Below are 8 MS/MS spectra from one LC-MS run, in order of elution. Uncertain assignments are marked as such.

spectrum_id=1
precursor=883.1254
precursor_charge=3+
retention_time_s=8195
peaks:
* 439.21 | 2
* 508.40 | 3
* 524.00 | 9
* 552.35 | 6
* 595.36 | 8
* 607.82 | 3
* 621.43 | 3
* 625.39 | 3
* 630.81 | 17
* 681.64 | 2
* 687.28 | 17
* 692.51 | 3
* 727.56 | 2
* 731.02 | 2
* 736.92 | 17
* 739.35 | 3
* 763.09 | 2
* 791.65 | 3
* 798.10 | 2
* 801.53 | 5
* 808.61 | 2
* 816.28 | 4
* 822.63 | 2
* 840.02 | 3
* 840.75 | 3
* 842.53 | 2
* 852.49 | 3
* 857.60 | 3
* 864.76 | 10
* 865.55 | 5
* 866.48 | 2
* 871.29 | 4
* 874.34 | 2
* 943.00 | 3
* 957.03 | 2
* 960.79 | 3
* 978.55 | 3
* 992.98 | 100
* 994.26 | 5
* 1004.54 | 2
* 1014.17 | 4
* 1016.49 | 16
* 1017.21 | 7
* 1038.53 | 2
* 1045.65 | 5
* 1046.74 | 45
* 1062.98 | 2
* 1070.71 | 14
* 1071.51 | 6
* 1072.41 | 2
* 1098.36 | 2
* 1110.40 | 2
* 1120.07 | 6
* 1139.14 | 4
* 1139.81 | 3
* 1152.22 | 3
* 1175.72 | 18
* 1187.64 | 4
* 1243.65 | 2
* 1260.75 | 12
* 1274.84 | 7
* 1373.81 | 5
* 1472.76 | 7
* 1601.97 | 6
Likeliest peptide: (+57.02)-LPDELSYEQGALVEPSAVALYAVR - very low
Ions assigned: y10 (1046.74), y11 (1175.72), b13²⁺ (736.92), b12²⁺ (687.28), b11²⁺ (630.81), b20²⁺ (1070.71), b11 (1260.75), y10²⁺ (524.00), b10²⁺ (595.36), b13 (1472.76), y12 (1274.84), b14 (1601.97), b12 (1373.81), b14²⁺ (801.53), b19²⁺ (1014.17), b22²⁺ (1187.64), y7 (791.65), b21²⁺ (1152.22), y4 (508.40), b18²⁺ (978.55), b5 (625.39), y5 (621.43), b7-H2O (857.60), y6 (692.51), b8 (1004.54), b11-NH3 (1243.65)

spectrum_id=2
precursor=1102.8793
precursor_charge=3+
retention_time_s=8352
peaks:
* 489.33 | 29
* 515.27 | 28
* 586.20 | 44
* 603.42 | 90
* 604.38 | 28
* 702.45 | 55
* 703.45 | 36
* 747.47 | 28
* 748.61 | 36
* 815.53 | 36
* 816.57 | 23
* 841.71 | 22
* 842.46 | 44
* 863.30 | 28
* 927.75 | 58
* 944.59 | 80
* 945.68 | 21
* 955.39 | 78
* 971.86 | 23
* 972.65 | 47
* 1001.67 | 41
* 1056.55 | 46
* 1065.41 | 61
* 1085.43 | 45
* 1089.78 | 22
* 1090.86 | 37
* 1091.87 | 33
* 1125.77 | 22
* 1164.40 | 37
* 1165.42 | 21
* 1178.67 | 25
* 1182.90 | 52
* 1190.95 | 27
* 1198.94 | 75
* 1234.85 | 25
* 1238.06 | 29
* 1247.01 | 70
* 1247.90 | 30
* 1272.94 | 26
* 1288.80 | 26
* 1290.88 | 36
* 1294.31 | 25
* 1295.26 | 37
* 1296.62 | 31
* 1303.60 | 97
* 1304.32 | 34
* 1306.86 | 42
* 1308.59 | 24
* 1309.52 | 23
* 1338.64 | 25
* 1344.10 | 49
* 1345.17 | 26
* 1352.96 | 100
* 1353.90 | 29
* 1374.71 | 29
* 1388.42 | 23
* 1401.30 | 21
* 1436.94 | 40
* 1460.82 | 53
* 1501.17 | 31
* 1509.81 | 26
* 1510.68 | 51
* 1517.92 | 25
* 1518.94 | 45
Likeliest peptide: unknown

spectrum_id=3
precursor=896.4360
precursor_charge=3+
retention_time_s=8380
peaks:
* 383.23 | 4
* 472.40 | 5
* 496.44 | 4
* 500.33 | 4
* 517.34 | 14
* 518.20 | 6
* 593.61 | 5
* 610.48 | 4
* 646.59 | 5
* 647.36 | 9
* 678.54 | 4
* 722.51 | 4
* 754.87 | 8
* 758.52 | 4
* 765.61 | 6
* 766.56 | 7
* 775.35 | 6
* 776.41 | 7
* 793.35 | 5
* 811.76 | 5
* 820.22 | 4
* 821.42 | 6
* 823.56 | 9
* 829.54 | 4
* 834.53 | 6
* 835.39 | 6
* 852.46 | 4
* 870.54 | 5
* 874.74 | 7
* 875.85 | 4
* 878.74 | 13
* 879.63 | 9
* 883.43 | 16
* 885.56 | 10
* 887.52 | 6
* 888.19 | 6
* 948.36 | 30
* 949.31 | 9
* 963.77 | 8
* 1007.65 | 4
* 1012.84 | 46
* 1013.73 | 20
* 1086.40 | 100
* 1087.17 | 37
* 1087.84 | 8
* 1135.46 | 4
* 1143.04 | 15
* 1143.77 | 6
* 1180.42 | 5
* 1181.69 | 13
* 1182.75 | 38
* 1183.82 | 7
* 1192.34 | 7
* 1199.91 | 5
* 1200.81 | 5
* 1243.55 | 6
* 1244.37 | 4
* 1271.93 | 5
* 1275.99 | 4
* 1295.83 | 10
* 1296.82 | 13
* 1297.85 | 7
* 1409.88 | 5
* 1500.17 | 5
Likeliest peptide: SNSN(+0.98)LFEINC(+57.02)NEEKLESFVTALK - very low / SN(+0.98)SNLFEINC(+57.02)NEEKLESFVTALK - very low / SNSNLFEIN(+0.98)C(+57.02)NEEKLESFVTALK - very low / SNSNLFEINC(+57.02)N(+0.98)EEKLESFVTALK - very low
Source protein: Immunity protein WapI (wapI, Q07836); Residues: 107-129
Ions assigned for the first candidate: y18²⁺ (1086.40), y17²⁺ (1012.84), y16²⁺ (948.36), y19²⁺ (1143.04), b5 (517.34), y21-H2O³⁺ (823.56), b6-NH3 (647.36), y21²⁺ (1243.55), y7 (765.61), y14²⁺ (834.53), b7-H2O (775.35), b5 isotope (518.20), b7 (793.35), b10 (1180.42), y9 (1007.65), y6 (678.54), y7²⁺ (383.23)

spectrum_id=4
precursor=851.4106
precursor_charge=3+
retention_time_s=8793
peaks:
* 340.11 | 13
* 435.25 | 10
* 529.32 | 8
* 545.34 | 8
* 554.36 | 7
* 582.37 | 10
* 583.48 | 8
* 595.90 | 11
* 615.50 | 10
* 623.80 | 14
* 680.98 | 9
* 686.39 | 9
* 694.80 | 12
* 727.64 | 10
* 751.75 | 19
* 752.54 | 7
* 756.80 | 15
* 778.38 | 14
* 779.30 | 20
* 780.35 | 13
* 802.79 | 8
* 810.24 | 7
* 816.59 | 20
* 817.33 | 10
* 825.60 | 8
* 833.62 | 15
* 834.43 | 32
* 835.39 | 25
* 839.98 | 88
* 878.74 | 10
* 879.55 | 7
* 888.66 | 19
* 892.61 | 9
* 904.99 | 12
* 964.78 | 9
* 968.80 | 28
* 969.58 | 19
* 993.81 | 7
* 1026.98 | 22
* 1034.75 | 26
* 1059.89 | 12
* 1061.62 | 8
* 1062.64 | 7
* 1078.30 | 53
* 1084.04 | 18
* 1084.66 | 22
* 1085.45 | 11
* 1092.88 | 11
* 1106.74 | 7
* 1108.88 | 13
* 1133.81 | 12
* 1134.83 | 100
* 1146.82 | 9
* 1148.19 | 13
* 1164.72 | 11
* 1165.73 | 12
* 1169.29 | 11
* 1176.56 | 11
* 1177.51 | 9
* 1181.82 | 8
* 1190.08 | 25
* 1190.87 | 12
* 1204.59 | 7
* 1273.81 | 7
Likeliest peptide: (+57.02)-FYTEEGNYDIVGNNTPVFFIR - moderate
Ions assigned: y6 (778.38), a2 (340.11), b11²⁺ (694.80), b9 (1176.56), y10 (1164.72), y19²⁺ (1092.88), y3 (435.25), y4 (582.37), b9 isotope (1177.51), b8 (1061.62), b8 isotope (1062.64), y9²⁺ (554.36)

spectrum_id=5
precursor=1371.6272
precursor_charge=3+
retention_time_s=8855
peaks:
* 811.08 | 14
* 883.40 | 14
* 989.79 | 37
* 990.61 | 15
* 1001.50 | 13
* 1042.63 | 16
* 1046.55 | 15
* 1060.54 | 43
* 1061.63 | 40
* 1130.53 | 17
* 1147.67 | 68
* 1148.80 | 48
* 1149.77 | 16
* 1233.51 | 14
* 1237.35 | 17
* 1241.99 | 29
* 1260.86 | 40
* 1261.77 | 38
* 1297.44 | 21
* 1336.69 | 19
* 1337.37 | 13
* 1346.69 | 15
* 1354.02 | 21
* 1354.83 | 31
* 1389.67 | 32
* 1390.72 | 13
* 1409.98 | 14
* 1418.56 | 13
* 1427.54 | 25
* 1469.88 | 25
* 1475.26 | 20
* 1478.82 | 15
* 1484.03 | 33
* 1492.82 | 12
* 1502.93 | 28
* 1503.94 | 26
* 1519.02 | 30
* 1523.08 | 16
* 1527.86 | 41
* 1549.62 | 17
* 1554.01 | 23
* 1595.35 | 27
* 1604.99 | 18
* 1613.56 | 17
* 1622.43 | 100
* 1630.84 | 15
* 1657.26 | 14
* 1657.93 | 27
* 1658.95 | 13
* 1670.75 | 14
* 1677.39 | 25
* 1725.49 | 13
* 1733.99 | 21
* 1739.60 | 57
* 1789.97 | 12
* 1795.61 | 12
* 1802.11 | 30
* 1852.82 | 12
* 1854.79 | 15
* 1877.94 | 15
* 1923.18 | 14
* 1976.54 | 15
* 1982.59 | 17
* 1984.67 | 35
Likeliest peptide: TMQYLYAN(+0.98)GDQHVFMDTSSYEQLELSATQIEEELK - moderate / TMQYLYANGDQ(+0.98)HVFMDTSSYEQLELSATQIEEELK - very low
Source protein: Elongation factor P (efp, P49778); Residues: 69-103
Ions assigned for the first candidate: y10 (1147.67), y10 isotope (1148.80), y9 (1060.54), y11 (1260.86), y11 isotope (1261.77), y8 (989.79), b25²⁺ (1484.03), y12 (1389.67), b21²⁺ (1241.99), y13 (1502.93), y13 isotope (1503.94), b24²⁺ (1427.54), b29²⁺ (1677.39), b27-H2O²⁺ (1554.01), b30²⁺ (1733.99), a10 or y10-NH3 (1130.53), y9-H2O (1042.63), y14 (1630.84), y8 isotope (990.61), y29²⁺ (1657.26), y16 (1923.18), y12 isotope (1390.72), y31²⁺ (1795.61)

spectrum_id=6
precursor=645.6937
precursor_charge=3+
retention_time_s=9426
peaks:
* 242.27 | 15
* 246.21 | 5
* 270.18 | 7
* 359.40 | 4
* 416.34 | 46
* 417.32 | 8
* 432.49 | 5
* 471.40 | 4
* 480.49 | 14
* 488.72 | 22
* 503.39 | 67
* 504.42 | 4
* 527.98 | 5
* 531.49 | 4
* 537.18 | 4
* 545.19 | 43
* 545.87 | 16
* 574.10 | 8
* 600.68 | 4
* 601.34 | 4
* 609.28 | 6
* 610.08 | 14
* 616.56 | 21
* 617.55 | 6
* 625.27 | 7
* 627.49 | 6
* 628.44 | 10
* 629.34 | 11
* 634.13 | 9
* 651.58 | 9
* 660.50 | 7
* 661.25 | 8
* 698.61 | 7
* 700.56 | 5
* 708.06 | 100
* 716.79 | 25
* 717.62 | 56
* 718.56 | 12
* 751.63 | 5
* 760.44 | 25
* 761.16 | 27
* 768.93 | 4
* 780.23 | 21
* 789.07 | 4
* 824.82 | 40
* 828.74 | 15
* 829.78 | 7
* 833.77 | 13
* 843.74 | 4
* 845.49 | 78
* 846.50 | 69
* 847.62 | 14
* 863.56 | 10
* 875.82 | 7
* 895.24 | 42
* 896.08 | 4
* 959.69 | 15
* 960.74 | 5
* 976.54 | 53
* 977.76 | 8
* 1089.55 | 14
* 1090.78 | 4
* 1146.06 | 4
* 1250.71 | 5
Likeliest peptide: (+57.02)-LVEETSFLIETLSGLVK - low
Ions assigned: b12-H2O²⁺ (708.06), b15²⁺ (845.49), y5 (503.39), y7 (717.62), b8 (976.54), y4 (416.34), b9²⁺ (545.19), b16²⁺ (895.24), b12²⁺ (716.79), b8²⁺ (488.72), b14-H2O²⁺ (780.23), y6 (616.56), y9 (959.69), a2 (242.27), b10²⁺ (610.08), b9 (1089.55), y9²⁺ (480.49), y15²⁺ (833.77), y7 isotope (718.56), b5 (629.34), b7 (863.56), b11-H2O²⁺ (651.58), y4 isotope (417.32), b2 (270.18), b11²⁺ (660.50), y6 isotope (617.55), y7-NH3 (700.56), y2 (246.21), y9 isotope (960.74), b13-H2O²⁺ (751.63), y5 isotope (504.42), y9-H2O²⁺ (471.40), y14²⁺ (768.93), b14²⁺ (789.07)

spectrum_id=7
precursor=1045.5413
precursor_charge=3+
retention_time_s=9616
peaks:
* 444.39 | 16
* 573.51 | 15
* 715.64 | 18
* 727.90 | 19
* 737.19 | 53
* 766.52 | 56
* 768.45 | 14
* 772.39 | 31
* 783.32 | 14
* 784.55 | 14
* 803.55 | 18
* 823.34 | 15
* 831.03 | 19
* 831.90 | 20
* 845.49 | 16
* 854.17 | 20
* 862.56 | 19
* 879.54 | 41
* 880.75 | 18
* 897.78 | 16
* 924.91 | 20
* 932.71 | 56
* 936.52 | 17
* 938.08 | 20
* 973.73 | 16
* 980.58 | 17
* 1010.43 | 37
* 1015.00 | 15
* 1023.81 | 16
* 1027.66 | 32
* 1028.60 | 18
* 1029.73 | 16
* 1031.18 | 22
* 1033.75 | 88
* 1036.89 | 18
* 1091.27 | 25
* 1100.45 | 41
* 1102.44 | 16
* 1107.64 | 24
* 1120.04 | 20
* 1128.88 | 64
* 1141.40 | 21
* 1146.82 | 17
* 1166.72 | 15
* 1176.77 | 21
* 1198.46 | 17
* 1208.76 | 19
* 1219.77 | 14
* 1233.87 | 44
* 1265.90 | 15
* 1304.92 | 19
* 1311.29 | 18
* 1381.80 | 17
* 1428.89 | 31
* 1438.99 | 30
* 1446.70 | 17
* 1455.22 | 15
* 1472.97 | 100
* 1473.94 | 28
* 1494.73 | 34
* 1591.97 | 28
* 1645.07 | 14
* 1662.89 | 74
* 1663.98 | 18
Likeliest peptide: (+26.02)-GGGEIVNLLGNGSAYYAPAASLTEMVEAILK - low
Ions assigned: y14 (1472.97), y9 (1033.75), b17 (1662.89), y22²⁺ (1128.88), y8 (932.71), b8 (766.52), y14²⁺ (737.19), y11 (1233.87), b9 (879.54), y21²⁺ (1100.45), b30²⁺ (1494.73), b15 (1428.89), y15²⁺ (772.39), b16 (1591.97), y14 isotope (1473.94), y21-H2O²⁺ (1091.27), b12 (1107.64), y16²⁺ (854.17), y12 (1304.92), b9-NH3 (862.56), b17 isotope (1663.98), y7 (803.55), b28²⁺ (1381.80), y10 (1146.82), y4 (444.39), b23²⁺ (1102.44), y5 (573.51), b24²⁺ (1166.72), y19²⁺ (1015.00), b14 (1265.90)

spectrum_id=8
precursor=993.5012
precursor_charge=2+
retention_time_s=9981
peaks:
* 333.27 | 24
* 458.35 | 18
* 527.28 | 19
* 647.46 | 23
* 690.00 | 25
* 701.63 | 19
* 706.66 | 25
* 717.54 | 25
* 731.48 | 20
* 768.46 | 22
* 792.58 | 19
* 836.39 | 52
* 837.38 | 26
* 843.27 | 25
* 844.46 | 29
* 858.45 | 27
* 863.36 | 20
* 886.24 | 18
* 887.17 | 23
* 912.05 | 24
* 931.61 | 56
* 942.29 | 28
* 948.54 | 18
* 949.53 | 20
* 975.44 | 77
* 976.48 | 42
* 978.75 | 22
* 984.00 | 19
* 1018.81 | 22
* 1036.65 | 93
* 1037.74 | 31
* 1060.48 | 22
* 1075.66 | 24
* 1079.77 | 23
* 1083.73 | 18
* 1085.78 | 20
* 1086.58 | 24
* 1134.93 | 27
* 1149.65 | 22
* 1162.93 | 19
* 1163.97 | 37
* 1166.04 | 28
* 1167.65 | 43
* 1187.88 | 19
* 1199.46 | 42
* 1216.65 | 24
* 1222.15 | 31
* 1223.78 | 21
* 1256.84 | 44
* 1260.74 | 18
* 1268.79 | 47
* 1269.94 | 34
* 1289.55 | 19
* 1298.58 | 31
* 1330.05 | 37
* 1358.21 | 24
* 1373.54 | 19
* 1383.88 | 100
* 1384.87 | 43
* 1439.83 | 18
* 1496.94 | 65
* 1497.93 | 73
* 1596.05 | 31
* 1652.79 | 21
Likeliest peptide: FGGQVLDTMSIENFISVK isolated at M+1 - moderate
Ions assigned: y12 (1383.88), y9 or b10 (1036.65), y13 isotope (1497.93), y13 (1496.94), b9-H2O or y8-H2O (931.61), y7 (836.39), y11 (1268.79), y12 isotope (1384.87), y10 (1167.65), y11 isotope (1269.94), y14 (1596.05), y7 isotope (837.38), b7 (717.54), y3 (333.27), b11 (1149.65), b15 (1652.79), b9 or y8 (949.53), parent-H2O²⁺ (984.00), b12-H2O (1260.74)

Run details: The material is from Bacillus subtilis subsp. subtilis str. 168. Experimental condition: strain: 168 trp+; material: cells; extract: trypsin digest; method: LTQ Orbitrap Elite, CID. Digestion of the proteins employed trypsin. Ion dissociation was performed by CID. MS2 resolution: low (0.5 m/z tolerance).